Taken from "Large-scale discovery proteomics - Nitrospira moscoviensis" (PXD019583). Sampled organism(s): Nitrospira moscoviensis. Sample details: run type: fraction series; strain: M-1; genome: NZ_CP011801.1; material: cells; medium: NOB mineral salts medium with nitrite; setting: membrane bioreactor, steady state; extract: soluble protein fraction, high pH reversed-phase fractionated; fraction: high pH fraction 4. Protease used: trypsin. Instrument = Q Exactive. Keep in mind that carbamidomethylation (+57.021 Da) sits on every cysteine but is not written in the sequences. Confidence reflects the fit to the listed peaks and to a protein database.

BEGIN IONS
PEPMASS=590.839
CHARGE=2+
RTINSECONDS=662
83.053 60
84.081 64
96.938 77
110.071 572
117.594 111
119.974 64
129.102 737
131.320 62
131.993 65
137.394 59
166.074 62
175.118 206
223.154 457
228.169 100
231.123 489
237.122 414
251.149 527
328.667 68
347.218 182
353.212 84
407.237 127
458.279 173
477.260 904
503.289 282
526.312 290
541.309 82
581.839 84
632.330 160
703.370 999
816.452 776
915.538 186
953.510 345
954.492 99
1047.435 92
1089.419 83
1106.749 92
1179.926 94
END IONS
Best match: VKHLAESVAAR (99%)
Mods: none
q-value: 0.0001
Protein: DUF507 domain-containing protein (NITMOv2_1454, A0A0K2GA85)
Protein positions: 8-18
Organism: Nitrospira moscoviensis
Peak annotations: 84.081 (Imm-K-17), 110.071 (Imm-H), 175.118 (y1), 223.154 (int. HL-28), 228.169 (b2), 251.149 (int. HL), 347.218 (b3-18), 477.260 (y9(2+)), 503.289 (y5), 541.309 (y10(2+)), 581.839 (prec-18(2+)), 632.330 (y6), 703.370 (y7), 816.452 (y8), 953.510 (y9)